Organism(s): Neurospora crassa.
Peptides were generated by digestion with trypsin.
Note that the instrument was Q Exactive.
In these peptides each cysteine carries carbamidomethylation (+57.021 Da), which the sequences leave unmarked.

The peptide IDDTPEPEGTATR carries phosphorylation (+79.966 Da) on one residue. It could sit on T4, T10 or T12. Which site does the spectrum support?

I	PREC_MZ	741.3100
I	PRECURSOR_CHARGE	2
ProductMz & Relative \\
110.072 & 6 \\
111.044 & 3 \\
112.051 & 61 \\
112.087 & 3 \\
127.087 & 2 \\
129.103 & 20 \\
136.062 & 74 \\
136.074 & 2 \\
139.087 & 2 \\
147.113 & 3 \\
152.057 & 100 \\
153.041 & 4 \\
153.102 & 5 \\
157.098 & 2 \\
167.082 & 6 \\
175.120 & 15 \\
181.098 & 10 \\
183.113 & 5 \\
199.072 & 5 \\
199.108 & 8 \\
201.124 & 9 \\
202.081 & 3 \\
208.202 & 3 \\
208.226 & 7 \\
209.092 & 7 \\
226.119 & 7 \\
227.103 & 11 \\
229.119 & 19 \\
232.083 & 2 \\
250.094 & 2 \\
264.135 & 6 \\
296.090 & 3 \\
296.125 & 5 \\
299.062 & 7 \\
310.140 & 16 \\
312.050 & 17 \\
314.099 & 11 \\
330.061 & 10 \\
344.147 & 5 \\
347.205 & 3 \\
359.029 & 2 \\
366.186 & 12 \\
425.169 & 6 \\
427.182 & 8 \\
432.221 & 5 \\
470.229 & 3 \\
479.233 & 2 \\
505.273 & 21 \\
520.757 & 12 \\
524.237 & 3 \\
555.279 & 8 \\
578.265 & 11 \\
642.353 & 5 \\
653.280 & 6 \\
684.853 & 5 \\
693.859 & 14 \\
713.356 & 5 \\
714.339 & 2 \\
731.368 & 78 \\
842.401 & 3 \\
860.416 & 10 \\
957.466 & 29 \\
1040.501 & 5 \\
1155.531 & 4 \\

Modification at T4 explains y5 at 505.273, y7 at 731.368 and y9 at 957.466; modification at T10 does not. On the basis of y5 at 505.273, y7 at 731.368 and y9 at 957.466, the site that fits is T4, not T12. Localized to T4: IDDT(ph)PEPEGTATR.

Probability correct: 0.99
Peaks accounted for: 731.368 (y7) | 957.466 (y9) | 505.273 (y5) | 229.119 (b2) | 175.120 (y1) | 520.757 (y10-H3PO4++) | 366.186 (y7++) | 578.265 (y11-H3PO4++) | 860.416 (y8) | 201.124 (a2) | 427.182 (b4-H3PO4) | 653.280 (b6-H3PO4) | 344.147 (b3) | 1040.501 (y10-H3PO4) | 713.356 (y7-H2O) | 1155.531 (y11-H3PO4) | 524.237 (b5-H3PO4) | 842.401 (y8-H2O) | 470.229 (y9-H2O++) | 112.087 (imm. R-NH3) | 347.205 (y3) | 714.339 (y7-NH3) | 479.233 (y9++)